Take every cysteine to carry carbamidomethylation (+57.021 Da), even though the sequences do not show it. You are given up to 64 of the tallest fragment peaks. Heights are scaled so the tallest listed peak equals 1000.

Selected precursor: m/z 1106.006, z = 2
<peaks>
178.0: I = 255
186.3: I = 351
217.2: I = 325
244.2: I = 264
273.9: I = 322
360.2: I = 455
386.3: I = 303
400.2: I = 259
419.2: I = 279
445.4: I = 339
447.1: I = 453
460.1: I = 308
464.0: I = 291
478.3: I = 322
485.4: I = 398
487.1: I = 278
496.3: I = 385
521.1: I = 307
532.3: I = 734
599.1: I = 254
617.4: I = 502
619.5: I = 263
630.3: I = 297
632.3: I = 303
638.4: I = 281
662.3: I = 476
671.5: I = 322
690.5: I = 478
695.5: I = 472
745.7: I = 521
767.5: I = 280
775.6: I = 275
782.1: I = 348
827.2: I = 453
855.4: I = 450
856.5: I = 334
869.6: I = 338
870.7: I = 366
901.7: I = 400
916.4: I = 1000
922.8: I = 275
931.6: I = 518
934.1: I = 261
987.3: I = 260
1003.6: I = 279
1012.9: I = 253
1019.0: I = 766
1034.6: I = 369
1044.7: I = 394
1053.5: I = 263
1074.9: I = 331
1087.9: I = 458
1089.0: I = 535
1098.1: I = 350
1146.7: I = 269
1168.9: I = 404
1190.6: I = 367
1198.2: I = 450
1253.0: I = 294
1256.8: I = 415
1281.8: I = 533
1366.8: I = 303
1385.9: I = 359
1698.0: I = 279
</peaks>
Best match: QDFLQQNGFDPVDASASM[Oxidation]PK
P(correct): 0.60
Measured neutral mass: 2209.997 Da
Ions assigned:
244.2	y2 or b2
478.3	y4
487.1	b4-NH3
619.5	y6-NH3
632.3	b5
931.6	b8

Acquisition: The proteins had been digested by trypsin. Fragmentation type: HCD. The fragment scans are low resolution (about ±0.5 m/z).